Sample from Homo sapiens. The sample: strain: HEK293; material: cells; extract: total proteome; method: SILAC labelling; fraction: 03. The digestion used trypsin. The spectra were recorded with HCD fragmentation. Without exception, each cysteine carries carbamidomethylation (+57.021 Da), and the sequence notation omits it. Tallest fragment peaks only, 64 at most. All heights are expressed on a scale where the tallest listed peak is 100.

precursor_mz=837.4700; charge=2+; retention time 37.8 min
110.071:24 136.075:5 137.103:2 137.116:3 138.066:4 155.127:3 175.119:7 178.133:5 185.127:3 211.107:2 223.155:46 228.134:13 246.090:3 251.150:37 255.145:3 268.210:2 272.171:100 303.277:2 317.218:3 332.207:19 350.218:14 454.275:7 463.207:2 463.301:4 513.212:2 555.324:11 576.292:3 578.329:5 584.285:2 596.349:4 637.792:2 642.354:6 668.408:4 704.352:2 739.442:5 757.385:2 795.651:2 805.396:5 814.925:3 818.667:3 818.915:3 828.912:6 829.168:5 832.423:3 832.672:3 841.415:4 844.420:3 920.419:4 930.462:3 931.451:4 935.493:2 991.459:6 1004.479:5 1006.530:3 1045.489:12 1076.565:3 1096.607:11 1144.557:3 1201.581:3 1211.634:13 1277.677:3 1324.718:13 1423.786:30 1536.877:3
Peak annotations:
- y3 +GLK, 317.22
- y4 +H, 454.28
- y5 +T, 555.32
- y6 +I, 668.41
- y7 +A, 739.44
- y11, 1096.61
- y12 +D, 1211.63
- y13 +I, 1324.72
- y14 +V, 1423.79
- y15 +I, 1536.88
- b2 +HI, 251.15
- b3 +V, 350.22
- b4 +I, 463.30
- b5 +D, 578.33
- b9, 935.49
- b10 +A, 1006.53
- b3-H2O, 332.21
- a2, 223.16
- internal AI, 185.13
- imm H, 110.07
Hits:
  HIVIDGSNVAITHGLK (almost certain, 99%)
PTMs: none | Formula: C74H124N22O22 | Calculated mass: 1672.9261 Da | Precursor error: -0.4 ppm | Share of listed intensity explained: 49% | Bond coverage: 10 of 15 | Source protein: NEDD4-binding protein 1 (N4BP1, O75113) | Location: 619-634 | Organism: Homo sapiens | Observed mass: 1672.925 Da